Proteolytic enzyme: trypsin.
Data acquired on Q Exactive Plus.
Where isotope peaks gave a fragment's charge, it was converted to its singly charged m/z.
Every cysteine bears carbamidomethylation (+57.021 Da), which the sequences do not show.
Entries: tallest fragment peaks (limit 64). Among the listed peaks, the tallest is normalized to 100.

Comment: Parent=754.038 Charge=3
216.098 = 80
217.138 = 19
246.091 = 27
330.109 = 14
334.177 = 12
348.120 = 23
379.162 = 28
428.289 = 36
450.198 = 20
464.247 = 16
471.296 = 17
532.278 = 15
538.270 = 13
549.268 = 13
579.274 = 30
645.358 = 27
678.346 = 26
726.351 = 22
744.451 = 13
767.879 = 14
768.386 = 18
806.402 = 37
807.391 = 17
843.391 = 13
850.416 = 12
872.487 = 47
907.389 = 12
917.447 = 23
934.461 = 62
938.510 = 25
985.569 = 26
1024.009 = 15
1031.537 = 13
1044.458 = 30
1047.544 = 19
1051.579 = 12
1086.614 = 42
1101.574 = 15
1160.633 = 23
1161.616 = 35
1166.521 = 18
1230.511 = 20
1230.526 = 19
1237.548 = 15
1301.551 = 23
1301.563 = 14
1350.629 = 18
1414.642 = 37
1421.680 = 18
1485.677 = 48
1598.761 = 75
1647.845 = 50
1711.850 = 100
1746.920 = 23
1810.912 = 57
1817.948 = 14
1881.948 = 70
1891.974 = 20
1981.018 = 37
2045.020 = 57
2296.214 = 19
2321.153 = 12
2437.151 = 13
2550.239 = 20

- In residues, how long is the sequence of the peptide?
  The peptide is 21 residues long.

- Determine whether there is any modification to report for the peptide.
  Yes, specifically oxidation on M20.

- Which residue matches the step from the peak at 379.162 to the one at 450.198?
  Taking the difference yields 71.036, in agreement with alanine (A), residue mass 71.037.

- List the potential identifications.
  SQYAVILALAGEHGQAEAEM[+15.9949]R
Certainty: 0.99

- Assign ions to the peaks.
  216.098 -> b2; 334.177 -> int(YAV); 379.162 -> b3; 450.198 -> b4; 549.268 -> b5; 843.391 -> y8-CH4SO; 907.389 -> y8; 1044.458 -> y9; 1166.521 -> y11-CH4SO; 1230.511 -> y11; 1301.551 -> y12; 1414.642 -> y13; 1421.680 -> y14-CH4SO; 1485.677 -> y14; 1598.761 -> y15; 1647.845 -> y16-CH4SO; 1711.850 -> y16; 1746.920 -> y17-CH4SO; 1810.912 -> y17; 1817.948 -> y18-CH4SO; 1881.948 -> y18; 1981.018 -> y19-CH4SO; 2045.020 -> y19

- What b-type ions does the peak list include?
  b2, b3, b4 and b5.

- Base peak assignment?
  At m/z 1711.850 the ion is y16, which denotes the last 16 residues (ILALAGEHGQAEAEMR), charge 1+.

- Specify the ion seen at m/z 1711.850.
  The ion y16 accounts for m/z 1711.850: the last 16 residues (ILALAGEHGQAEAEMR), charge 1+.